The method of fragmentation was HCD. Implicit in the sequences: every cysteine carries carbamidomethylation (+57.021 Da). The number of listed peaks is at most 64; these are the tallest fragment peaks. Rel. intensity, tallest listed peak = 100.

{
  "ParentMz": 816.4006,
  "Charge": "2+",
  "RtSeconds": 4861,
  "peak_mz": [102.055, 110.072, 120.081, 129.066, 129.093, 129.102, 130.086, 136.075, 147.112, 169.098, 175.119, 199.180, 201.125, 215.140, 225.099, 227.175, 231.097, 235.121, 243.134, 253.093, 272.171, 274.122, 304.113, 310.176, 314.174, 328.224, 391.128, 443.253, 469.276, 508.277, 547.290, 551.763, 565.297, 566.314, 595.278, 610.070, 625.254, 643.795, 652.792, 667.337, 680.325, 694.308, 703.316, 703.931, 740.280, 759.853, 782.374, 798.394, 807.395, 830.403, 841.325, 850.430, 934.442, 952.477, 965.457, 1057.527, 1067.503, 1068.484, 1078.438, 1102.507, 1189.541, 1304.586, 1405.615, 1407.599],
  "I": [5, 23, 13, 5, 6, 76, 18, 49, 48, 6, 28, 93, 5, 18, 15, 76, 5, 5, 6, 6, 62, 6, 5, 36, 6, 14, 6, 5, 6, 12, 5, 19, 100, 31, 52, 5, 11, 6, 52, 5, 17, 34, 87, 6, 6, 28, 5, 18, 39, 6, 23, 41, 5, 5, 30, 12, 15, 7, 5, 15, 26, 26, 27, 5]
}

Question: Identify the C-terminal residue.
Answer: Lysine, symbol K.

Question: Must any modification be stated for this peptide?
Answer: Yes. What should be reported: deamidation on N4.

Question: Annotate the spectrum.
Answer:
- 147.112: y(1)
- 310.176: y(2)
- 508.277: y(4)
- 565.297: y(5)
- 680.325: y(6)
- 850.430: y(8)
- 965.457: y(9)
- 1102.507: y(10)
- 551.763: y(10)++
- 1189.541: y(11)
- 595.278: y(11)++
- 1304.586: y(12)
- 652.792: y(12)++
- 1405.615: y(13)
- 703.316: y(13)++
- 759.853: y(14)++
- 227.175: b(2)
- 328.224: b(3)
- 443.253: b(4)
- 667.337: b(6)
- 782.374: b(7)
- 952.477: b(9)
- 1067.503: b(10)
- 129.102: y(1)-H2O
- 130.086: y(1)-NH3
- 547.290: y(5)-H2O
- 643.795: y(12)-H2O++
- 694.308: y(13)-H2O++
- 199.180: a(2)
- 807.395: precursor-H2O++
- 215.140: internal LT
- 225.099: internal SH
- 253.093: internal HD
- 304.113: internal TN[+0.9840]S
- 110.072: imm H
- 136.075: imm Y

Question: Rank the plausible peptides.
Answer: LLTN[+0.9840]SHDGLDGPTYK (confident)

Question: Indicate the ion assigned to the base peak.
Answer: m/z: 565.297 | Ion: y(5) | Description: the last 5 residues (GPTYK), charge 1+

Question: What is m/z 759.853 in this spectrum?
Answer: Assignment for m/z 759.853: y(14)++, i.e. the last 14 residues (LTNSHDGLDGPTYK), charge 2+.

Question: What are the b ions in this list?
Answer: b2, b3, b4, b6, b7, b9 and b10.

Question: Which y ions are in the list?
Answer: y1, y2, y4, y5, y6, y8, y9, y10, y11, y12, y13 and y14.